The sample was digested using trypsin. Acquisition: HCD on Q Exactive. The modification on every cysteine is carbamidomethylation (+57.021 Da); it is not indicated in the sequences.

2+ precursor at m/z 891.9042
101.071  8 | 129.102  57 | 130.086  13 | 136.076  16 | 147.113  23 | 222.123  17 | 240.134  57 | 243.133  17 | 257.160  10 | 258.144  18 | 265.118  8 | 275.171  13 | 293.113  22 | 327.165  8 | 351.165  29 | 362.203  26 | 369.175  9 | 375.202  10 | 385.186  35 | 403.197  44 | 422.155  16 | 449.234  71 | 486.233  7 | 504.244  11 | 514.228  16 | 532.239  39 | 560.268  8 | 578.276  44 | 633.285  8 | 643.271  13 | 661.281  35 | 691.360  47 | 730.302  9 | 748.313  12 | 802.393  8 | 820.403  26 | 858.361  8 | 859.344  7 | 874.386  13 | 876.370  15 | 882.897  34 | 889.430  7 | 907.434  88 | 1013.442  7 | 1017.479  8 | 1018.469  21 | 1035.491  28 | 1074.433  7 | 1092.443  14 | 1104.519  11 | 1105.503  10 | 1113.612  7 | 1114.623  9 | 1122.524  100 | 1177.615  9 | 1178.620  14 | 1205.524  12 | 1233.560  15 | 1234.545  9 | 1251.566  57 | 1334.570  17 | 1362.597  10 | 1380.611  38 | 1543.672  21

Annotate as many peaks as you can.
147.113 y1, 275.171 y2, 362.203 y3, 449.234 y4, 578.276 y5, 691.360 y6, 820.403 y7, 907.434 y8, 1035.491 y9, 1122.524 y10, 1251.566 y11, 1380.611 y12, 1543.672 y13, 240.134 b2, 403.197 b3, 532.239 b4, 661.281 b5, 748.313 b6, 876.370 b7, 1092.443 b9, 1205.524 b10, 1334.570 b11, 129.102 y1-H2O, 130.086 y1-NH3, 257.160 y2-H2O, 258.144 y2-NH3, 560.268 y5-H2O, 802.393 y7-H2O, 889.430 y8-H2O, 1017.479 y9-H2O, 1018.469 y9-NH3, 1104.519 y10-H2O, 1105.503 y10-NH3, 1233.560 y11-H2O, 1234.545 y11-NH3, 1362.597 y12-H2O, 222.123 b2-H2O, 385.186 b3-H2O, 514.228 b4-H2O, 643.271 b5-H2O, 730.302 b6-H2O, 858.361 b7-H2O, 859.344 b7-NH3, 1074.433 b9-H2O, 375.202 a3, 504.244 a4, 633.285 a5, 882.897 parent-H2O^2, 243.133 internal EL, 265.118 internal YE-CO, 293.113 internal YE, 422.155 internal YEE, 101.071 imm(Q), 136.076 imm(Y)

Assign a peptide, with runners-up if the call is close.
[-17.0265]-QKYEESQSELESSQK (confident, 99%)

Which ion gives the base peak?
That peak, m/z 1122.524, is y10: the last 10 residues (SQSELESSQK), charge 1+.

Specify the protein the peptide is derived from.
Myosin-6 (MYH6, P13533), residues 1460 to 1474; the same sequence is also encoded elsewhere (other genes: 1).

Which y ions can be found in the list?
y1, y2, y3, y4, y5, y6, y7, y8, y9, y10, y11, y12 and y13.